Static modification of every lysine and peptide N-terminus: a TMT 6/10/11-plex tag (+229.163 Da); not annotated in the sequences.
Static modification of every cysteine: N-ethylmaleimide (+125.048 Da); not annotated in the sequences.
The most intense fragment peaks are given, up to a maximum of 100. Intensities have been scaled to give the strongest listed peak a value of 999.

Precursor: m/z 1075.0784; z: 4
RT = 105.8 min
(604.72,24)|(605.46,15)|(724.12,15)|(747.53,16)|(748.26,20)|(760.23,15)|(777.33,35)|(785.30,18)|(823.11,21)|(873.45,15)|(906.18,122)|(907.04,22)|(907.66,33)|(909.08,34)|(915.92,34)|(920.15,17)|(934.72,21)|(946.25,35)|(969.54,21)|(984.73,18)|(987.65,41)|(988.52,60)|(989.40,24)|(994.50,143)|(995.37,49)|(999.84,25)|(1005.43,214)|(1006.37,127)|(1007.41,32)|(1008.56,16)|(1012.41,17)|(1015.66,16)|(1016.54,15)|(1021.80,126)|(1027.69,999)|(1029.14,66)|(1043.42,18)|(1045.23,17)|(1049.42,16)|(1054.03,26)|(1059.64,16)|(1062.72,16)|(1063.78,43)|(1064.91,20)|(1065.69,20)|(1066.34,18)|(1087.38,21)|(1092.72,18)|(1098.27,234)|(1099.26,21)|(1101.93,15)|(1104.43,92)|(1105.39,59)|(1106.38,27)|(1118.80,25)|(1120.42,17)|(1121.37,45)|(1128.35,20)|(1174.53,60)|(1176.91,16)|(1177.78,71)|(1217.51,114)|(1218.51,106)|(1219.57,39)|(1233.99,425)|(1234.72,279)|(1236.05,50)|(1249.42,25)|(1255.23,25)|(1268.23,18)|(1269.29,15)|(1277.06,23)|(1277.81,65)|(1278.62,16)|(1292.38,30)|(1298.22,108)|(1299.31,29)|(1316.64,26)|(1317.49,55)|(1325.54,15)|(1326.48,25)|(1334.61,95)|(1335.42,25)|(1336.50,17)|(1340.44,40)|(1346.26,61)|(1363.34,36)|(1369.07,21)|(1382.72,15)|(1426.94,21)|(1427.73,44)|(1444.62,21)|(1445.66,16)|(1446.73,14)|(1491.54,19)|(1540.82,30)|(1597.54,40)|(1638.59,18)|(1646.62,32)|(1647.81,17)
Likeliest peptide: LSQALGN[Deamidated]ITVVQKGEQDLISNGQQVLVCNQEGSSR 0.35; or LSQ[Deamidated]ALGNITVVQKGEQDLISNGQQVLVCNQEGSSR 0.20; or LSQALGNITVVQKGEQDLISNGQQVLVCNQEGSSR picked at isotope +1 0.10; or LSQALGNITVVQKGEQ[Deamidated]DLISNGQQVLVCNQEGSSR 0.05
Precursor neutral mass: 4296.284 Da
Annotation (first sequence): 777.33 [y7], 1005.43 [y8], 1006.37 [y8 iso1], 1027.69 [b8], 1029.14 [y18²⁺], 1104.43 [y9], 1105.39 [y9 iso1], 1121.37 [b17²⁺], 1177.78 [b18²⁺], 1217.51 [y10], 1218.51 [y10 iso1], 1233.99 [b19²⁺], 1277.81 [b20²⁺], 1316.64 [y11], 1334.61 [b21²⁺], 1363.34 [b22²⁺], 1444.62 [y12], 1445.66 [y12 iso1], 1540.82 [b25²⁺], 1597.54 [b26²⁺]

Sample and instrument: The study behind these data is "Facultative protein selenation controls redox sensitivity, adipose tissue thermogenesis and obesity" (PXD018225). The biological material was derived from Mus musculus. The proteins had been digested by trypsin. Instrument: LTQ Orbitrap Velos, CID. The fragment scans are low resolution (about ±0.5 m/z).